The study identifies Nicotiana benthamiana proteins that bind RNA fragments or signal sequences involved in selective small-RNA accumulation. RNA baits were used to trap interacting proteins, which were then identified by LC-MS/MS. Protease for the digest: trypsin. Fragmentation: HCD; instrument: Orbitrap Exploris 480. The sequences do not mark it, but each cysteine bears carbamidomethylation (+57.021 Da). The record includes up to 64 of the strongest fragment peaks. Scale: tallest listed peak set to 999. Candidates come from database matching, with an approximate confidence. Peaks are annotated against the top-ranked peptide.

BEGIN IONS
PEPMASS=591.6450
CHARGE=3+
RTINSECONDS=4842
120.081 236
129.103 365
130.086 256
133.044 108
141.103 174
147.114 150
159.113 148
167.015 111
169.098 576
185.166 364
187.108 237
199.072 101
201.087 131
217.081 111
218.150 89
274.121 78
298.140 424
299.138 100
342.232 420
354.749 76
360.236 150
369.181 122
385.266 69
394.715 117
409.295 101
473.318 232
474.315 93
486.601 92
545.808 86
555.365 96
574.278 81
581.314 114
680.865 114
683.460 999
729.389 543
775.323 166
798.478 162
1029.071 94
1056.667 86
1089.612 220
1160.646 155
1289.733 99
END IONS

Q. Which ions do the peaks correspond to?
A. 120.081 [F immonium] | 129.103 [y_1-H2O] | 130.086 [y_1-NH3] | 147.114 [y_1] | 159.113 [a_2] | 169.098 [b_2-H2O] | 187.108 [b_2] | 199.072 [internal SE-H2O] | 201.087 [internal AE] | 217.081 [internal SE] | 298.140 [b_3-H2O] | 342.232 [y_6 2+] | 360.236 [y_3] | 473.318 [y_4] | 680.865 [y_13 2+] | 683.460 [y_6] | 729.389 [y_14 2+] | 798.478 [y_7] | 1089.612 [y_10] | 1160.646 [y_11]

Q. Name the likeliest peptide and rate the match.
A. VSEPAEAGSFDPLIGRK - 0.99

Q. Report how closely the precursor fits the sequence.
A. +1.5 ppm, based on a calculated m/z of 591.6441.

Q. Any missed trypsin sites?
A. The enzyme failed to cut after R16, giving a count of 1.